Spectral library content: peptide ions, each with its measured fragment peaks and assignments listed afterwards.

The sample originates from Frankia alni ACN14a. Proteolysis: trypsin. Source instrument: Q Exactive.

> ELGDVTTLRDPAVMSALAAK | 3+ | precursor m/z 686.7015
147.113 155 <y1>
197.129 449
215.139 1000 <a2>
218.150 273 <y2>
225.123 420 <b2-H2O>
226.121 74
243.134 125 <b2>
254.149 62
289.187 261 <y3>
351.166 222
369.175 119
397.172 567 <b4-H2O>
402.271 129 <y4>
468.244 110
473.308 82 <y5>
486.261 57
496.239 70 <b5-H2O>
560.340 242 <y6>
563.292 131
587.314 117
597.287 59 <b6-H2O>
615.333 78 <y12^2>
671.879 127 <y13^2>
691.381 344 <y7>
722.402 295 <y14^2>
755.407 105
772.927 734 <y15^2>
790.450 167 <y8>
822.463 290 <y16^2>
854.474 119
858.434 95
879.972 89 <y17^2>
908.486 601 <y18^2>
958.536 122 <y10>
1026.520 59
1073.572 59 <y11>
1082.547 155 <b10-H2O>
1125.591 68
1143.587 59
1250.636 166 <b12-H2O>
Reliability: 0.99

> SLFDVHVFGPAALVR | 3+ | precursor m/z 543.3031
120.081 158 <immonium F>
128.107 34
173.129 1000 <a2>
175.119 98 <y1>
185.165 99 <int. LV-CO>
201.123 147 <b2>
209.140 99 <int. VH-CO>
213.160 89 <int. LV>
237.135 160 <int. VH>
263.103 31 <int. FD>
313.703 34 <y6^2>
336.203 50 <int. VHV>
352.161 66 <int. DVH>
364.226 70
387.272 23 <y3>
437.762 34
451.230 29 <int. DVHV>
458.310 55 <y4>
471.235 82
499.231 172 <int. FDVH>
517.303 40
529.347 53 <y5>
533.812 112 <y10^2>
570.303 62
583.346 30 <y11^2>
598.299 107
613.369 42
618.319 56
626.400 81 <y6>
630.393 42
683.420 208 <y7>
714.398 75 <y13^2>
727.447 165
731.408 24
745.367 25
802.426 28
830.489 519 <y8>
874.517 72
929.557 254 <y9>
1066.618 44 <y10>
Reliability: 0.99

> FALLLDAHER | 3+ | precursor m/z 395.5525
86.097 521 <immonium L/I>
102.055 28 <immonium E>
110.072 56 <immonium H>
120.081 1000 <immonium F>
130.065 143
136.076 50
157.134 116 <int. AL-CO>
159.092 119
170.061 31
175.119 150 <y1>
185.129 99 <int. AL>
191.118 257 <a2>
199.181 301 <int. LL-CO>
219.113 134 <b2>
221.114 36 <y3^2>
221.961 70
227.176 103 <int. LL>
235.107 56
239.971 46
256.632 49 <y4^2>
278.024 75
303.145 58
304.161 37 <y2>
314.146 47 <y5^2>
320.173 37
322.187 53
370.688 85 <y6^2>
403.754 41
419.202 31
427.230 68 <y7^2>
430.278 38
436.230 74
441.220 54 <y3>
512.258 169 <y4>
529.345 41
534.303 31
562.298 54
627.284 253 <y5>
740.369 244 <y6>
853.454 95 <y7>
Reliability: 0.99